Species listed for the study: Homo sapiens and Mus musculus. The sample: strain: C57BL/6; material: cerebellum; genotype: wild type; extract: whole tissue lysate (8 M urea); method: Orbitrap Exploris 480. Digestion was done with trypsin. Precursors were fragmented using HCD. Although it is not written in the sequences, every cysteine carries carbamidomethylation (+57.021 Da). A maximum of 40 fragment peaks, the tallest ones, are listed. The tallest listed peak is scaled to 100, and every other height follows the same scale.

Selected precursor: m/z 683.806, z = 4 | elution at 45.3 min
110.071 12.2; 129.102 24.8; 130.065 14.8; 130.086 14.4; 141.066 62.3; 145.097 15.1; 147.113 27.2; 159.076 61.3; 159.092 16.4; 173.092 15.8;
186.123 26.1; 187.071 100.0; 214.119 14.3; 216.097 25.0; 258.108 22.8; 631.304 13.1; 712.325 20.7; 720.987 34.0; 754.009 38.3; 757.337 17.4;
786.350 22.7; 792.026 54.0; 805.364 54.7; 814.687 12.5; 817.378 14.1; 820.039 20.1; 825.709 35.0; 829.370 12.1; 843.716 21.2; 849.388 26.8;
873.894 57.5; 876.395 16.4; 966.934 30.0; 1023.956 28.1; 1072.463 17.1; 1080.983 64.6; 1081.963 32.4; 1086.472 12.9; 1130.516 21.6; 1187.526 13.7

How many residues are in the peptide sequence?
Peptide length = 23 residues.

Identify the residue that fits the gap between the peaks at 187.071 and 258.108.
Between the peaks lies a gap of 71.037, matching alanine (A), for which the residue mass is 71.037.

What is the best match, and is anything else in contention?
ADATNVNNWHWTERDASNWSTEK (confidence 0.99)

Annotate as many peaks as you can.
147.11 (y1) | 712.33 (y12++) | 805.36 (y13++) | 873.89 (y14++) | 966.93 (y15++) | 1023.96 (y16++) | 1080.98 (y17++) | 720.99 (y17+++) | 1130.52 (y18++) | 754.01 (y18+++) | 1187.53 (y19++) | 792.03 (y19+++) | 825.71 (y20+++) | 849.39 (y21+++) | 187.07 (b2) | 258.11 (b3) | 129.10 (y1-H2O) | 130.09 (y1-NH3) | 1072.46 (y17-NH3++) | 159.08 (a2) | 145.10 (int. AT-CO) | 173.09 (int. AT) | 186.12 (int. NV-CO) | 214.12 (int. NV) | 216.10 (int. TN) | 110.07 (immonium H) | 159.09 (immonium W)

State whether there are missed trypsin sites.
The sequence shows 1: after R14.

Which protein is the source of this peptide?
Activator of 90 kDa heat shock protein ATPase homolog 1 (Ahsa1, Q8BK64, Mus musculus), residues 17 to 39.

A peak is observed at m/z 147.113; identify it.
That's y1 at m/z 147.113, in other words the last residue (K), charge 1+.

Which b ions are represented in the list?
b2 and b3.